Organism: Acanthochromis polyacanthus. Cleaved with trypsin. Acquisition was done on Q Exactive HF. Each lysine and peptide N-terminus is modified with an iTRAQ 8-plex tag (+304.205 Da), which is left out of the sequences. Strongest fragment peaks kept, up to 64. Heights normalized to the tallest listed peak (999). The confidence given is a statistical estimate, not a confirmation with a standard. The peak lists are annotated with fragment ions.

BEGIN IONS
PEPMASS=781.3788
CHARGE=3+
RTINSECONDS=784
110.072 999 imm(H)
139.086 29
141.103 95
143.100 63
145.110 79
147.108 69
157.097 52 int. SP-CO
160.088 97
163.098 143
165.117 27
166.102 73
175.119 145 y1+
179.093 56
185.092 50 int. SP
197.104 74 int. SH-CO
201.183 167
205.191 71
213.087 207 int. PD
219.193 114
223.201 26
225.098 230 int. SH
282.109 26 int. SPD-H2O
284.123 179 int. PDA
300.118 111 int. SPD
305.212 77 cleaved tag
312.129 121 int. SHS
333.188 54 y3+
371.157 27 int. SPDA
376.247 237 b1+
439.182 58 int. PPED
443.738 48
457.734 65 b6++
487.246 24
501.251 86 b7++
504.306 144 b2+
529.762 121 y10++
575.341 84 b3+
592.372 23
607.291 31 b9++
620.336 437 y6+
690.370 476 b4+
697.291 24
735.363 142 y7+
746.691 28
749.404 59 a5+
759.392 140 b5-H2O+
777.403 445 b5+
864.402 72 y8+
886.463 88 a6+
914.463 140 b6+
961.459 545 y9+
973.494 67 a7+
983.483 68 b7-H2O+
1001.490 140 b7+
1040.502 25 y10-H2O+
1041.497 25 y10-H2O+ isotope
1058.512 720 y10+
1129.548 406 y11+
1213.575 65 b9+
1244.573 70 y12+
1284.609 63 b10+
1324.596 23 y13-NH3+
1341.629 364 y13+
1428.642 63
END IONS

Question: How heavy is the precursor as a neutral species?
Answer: Using (m/z − 1.00728) × 3, the mass is 2341.115 Da.

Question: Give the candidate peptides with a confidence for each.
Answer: AQADSHSPDAPPEDSSISAR (confidence 99%)

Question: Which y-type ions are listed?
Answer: y1, y3, y6, y7, y8, y9, y10, y11, y12 and y13.

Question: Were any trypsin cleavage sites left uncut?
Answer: Missed cleavages: none.